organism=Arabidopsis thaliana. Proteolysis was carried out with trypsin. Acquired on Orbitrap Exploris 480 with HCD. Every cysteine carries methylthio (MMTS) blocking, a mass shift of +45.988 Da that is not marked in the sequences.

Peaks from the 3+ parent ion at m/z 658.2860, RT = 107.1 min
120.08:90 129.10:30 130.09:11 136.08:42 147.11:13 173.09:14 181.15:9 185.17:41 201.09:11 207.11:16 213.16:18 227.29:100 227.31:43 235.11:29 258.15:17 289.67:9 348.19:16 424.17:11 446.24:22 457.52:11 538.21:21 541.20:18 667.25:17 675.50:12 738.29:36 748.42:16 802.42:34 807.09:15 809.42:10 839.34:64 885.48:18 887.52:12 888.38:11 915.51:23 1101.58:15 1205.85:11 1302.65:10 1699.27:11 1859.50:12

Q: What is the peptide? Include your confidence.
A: YAIYDFDFVTAENCQK
Confidence: secure, 99%

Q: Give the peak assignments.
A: 147.11 y1 | 424.17 y3 | 538.21 y4 | 667.25 y5 | 738.29 y6 | 839.34 y7 | 235.11 b2 | 348.19 b3 | 888.38 b7 | 129.10 y1-H2O | 130.09 y1-NH3 | 258.15 y2-NH3 | 207.11 a2 | 173.09 internal-TA | 201.09 internal-AE | 541.20 internal-YDFD | 120.08 imm F | 136.08 imm Y